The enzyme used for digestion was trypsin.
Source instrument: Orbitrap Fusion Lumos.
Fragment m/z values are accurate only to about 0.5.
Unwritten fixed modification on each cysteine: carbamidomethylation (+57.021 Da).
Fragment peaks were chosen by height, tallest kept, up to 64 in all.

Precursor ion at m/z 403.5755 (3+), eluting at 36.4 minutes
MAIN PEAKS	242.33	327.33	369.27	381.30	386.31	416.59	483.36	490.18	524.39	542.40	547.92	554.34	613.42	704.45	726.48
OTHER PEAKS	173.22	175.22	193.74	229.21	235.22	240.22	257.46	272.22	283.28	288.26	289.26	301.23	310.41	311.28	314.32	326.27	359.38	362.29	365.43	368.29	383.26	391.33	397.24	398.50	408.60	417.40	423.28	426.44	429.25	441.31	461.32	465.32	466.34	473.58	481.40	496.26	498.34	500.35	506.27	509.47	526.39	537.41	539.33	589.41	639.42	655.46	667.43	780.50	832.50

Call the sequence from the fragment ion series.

The 3+ precursor ion, m/z 403.5755, has neutral mass 1207.705 Da.

y series, read from the C-terminus, beginning at water plus a proton (19.018):
y1 175.22: +156.20 = R
y 289.26: +114.04 = perhaps N, or G + G
y 386.31: +97.05 = P
y 483.36: +97.05 = P
y 554.34: +70.98 = A
y 667.43: +113.09 = L/I
y 780.50: +113.07 = L/I
Intact peptide (MH+) less the final y ion: 428.21 = a gap that this step does not resolve

We read the b series from the N-terminus, starting from a proton (1.007):
b2 173.22: +172.21 = possibly A + T, or D + G (order not shown)
b3 301.23: +128.01 = K/Q
b4 429.25: +128.02 = K/Q
b5 542.40: +113.15 = L/I
b6 655.46: +113.06 = L/I
b7 726.48: +71.02 = A

What the steps support is (172.21 Da)(K/Q)(K/Q)LLAPP(114.04 Da)R; they leave the rest open. Any L could be I.

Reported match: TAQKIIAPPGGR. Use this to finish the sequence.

TA weighs 172.085, for the gap of 172.21.
GG weighs 114.043, for the gap of 114.04.
Calculated mass 1207.704 Da; observed 1207.705 Da.

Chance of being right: 0.99
Assigned peaks: b2+ at 173.22 | y1+ at 175.22 | y4++ at 193.74 | y5++ at 242.33 | y3+ at 289.26 | b3+ at 301.23 | y4-H2O+ at 368.29 | y4-NH3+ at 369.27 | y4+ at 386.31 | b4+ at 429.25 | y5-H2O+ at 465.32 | y5-NH3+ at 466.34 | y5+ at 483.36 | b5-H2O+ at 524.39 | b5+ at 542.40 | y6+ at 554.34 | b6+ at 655.46 | y7+ at 667.43 | b7+ at 726.48 | y8+ at 780.50